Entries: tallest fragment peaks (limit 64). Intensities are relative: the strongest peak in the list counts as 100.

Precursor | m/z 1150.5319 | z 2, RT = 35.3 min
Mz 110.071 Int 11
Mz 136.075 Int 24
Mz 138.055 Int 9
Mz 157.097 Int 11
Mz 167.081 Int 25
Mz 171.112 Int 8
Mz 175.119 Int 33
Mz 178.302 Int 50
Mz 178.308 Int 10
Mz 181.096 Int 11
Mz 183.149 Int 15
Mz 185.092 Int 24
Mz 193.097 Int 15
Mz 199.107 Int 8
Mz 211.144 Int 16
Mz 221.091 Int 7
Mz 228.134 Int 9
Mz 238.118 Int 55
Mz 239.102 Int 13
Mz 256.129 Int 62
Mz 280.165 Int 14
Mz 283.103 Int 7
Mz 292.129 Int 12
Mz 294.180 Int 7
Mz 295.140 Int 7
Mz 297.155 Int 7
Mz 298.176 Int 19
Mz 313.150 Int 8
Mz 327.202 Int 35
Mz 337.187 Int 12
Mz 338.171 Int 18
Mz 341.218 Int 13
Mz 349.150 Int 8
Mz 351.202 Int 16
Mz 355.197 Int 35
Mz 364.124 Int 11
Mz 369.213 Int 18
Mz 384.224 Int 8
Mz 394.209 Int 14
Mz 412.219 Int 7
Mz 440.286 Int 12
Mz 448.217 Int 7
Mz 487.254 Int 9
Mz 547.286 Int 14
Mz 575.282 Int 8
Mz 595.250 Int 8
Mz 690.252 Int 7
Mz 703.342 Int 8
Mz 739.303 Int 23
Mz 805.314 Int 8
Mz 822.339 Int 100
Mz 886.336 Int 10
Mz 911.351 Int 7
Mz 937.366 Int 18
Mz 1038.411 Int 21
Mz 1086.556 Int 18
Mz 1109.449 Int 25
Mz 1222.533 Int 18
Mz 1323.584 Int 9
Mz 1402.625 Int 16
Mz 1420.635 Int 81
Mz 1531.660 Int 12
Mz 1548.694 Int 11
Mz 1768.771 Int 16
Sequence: IPSAVGYQPTLATDM(ox)GSM(diox)QER
Match probability: 0.40
Not ruled out: anything else (confidence 0.60)
Observed mass: 2299.049 Da
Peaks accounted for: Y immonium = 136.075, y1+ = 175.119, a2+ = 183.149, b2+ = 211.144, b3-H2O+ = 280.165, b3+ = 298.176, a4+ = 341.218, b4-H2O+ = 351.202, b4+ = 369.213, y4+ = 595.250, y6+ = 739.303, y7-CH4SO+ = 822.339, y7+ = 886.336, y8-CH4SO+ = 937.366, y9-CH4SO+ = 1038.411, y10-CH4SO+ = 1109.449, y11-CH4SO+ = 1222.533, y12-CH4SO+ = 1323.584, y13-CH4SO+ = 1420.635, y14-CH4SO+ = 1548.694, y16-CH4SO+ = 1768.771

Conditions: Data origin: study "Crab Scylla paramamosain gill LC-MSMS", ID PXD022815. Sample from Scylla paramamosain. The protein sample was treated with trypsin for digestion. Tandem mass spectra were obtained on Orbitrap Fusion Lumos by means of HCD fragmentation.